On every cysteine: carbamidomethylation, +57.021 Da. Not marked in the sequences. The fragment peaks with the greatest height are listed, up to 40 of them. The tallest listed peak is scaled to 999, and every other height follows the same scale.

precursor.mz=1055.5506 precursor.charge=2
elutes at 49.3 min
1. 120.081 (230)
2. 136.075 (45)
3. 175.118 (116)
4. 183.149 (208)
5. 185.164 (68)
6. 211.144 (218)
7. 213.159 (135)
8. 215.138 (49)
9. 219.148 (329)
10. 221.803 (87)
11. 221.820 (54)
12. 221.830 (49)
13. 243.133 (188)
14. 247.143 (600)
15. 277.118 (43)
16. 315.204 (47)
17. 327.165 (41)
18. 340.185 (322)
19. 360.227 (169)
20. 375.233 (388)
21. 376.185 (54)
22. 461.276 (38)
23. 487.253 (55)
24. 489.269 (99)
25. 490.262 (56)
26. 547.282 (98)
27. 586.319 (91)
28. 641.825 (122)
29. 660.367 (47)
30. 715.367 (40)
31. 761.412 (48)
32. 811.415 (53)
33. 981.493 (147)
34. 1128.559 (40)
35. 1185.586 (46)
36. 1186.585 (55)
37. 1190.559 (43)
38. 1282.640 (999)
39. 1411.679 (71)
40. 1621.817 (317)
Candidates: {"FVIEPLEPGFGYTLGN[Deamidated]SLR": "possible", "FVLEPLEPGFGYTLGN[Deamidated]SLR": "possible"}
I/L variants: identical fragment masses.
Neutral mass: 2109.087 Da
Annotation (best match):
1. 120.081 (230) = imm. F
2. 136.075 (45) = imm. Y
3. 175.118 (116) = y1
4. 183.149 (208) = internal-PL-CO
5. 185.164 (68) = internal-VI-CO
6. 211.144 (218) = internal-PL
7. 213.159 (135) = internal-VI
8. 215.138 (49) = internal-TL
9. 219.148 (329) = a2
10. 221.803 (87) = none
11. 221.820 (54) = none
12. 221.830 (49) = none
13. 243.133 (188) = internal-IE
14. 247.143 (600) = b2
15. 277.118 (43) = none
16. 315.204 (47) = none
17. 327.165 (41) = none
18. 340.185 (322) = internal-IEP
19. 360.227 (169) = b3
20. 375.233 (388) = y3
21. 376.185 (54) = none
22. 461.276 (38) = a4
23. 487.253 (55) = none
24. 489.269 (99) = b4
25. 490.262 (56) = y4
26. 547.282 (98) = y5
27. 586.319 (91) = b5
28. 641.825 (122) = y12^2
29. 660.367 (47) = y6
30. 715.367 (40) = none
31. 761.412 (48) = y7
32. 811.415 (53) = y15^2
33. 981.493 (147) = y9
34. 1128.559 (40) = y10
35. 1185.586 (46) = y11
36. 1186.585 (55) = y11 iso1
37. 1190.559 (43) = none
38. 1282.640 (999) = y12
39. 1411.679 (71) = y13
40. 1621.817 (317) = y15

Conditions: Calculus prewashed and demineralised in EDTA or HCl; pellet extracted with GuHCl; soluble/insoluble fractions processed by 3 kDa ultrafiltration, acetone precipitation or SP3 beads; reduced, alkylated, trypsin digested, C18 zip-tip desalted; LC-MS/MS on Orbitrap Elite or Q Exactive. Sample conditions: organism: Homo sapiens; material: ancient dental calculus; protein fraction: insoluble (GuHCl). The sample was digested using trypsin.